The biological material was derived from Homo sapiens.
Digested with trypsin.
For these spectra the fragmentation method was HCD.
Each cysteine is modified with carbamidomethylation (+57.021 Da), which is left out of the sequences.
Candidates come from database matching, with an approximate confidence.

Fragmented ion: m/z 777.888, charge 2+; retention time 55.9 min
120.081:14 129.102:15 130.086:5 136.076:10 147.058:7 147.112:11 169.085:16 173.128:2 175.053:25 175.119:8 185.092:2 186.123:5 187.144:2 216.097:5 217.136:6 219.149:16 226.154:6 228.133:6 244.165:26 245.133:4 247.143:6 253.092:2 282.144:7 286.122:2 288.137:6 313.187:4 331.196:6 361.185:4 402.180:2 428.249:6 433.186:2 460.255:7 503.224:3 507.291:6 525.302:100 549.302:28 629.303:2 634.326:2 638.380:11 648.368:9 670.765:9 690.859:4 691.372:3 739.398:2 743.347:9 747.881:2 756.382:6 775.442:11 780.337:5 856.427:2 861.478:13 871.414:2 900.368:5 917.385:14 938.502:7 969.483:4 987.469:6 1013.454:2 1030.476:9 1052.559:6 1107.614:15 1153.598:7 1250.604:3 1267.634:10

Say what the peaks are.
129.102: y1-18 | 130.086: y1-17 | 136.076: imm. Y | 147.058: a1 | 147.112: y1 | 175.053: b1 | 185.092: int. PS | 216.097: int. NT | 226.154: y2-18 | 228.133: int. LN | 244.165: y2 | 282.144: int. PPS | 288.137: b2 | 313.187: y3-18 | 331.196: y3 | 402.180: b3 | 428.249: y4 | 503.224: b4 | 507.291: y5-18 | 525.302: y5 | 634.326: y11(2+) | 638.380: y6 | 690.859: y12(2+) | 775.442: y7 | 780.337: b6 | 900.368: b7-17 | 917.385: b7 | 938.502: y8 | 1013.454: b8-17 | 1030.476: b8 | 1052.559: y9 | 1153.598: y10 | 1250.604: y11-17 | 1267.634: y11

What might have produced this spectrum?
(carb)-MLNTNYHLPPSPK, confident, 99%

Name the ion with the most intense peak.
m/z 525.302 corresponds to y5, i.e. the last 5 residues (PPSPK), charge 1+.

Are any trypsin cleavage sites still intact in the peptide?
There are none.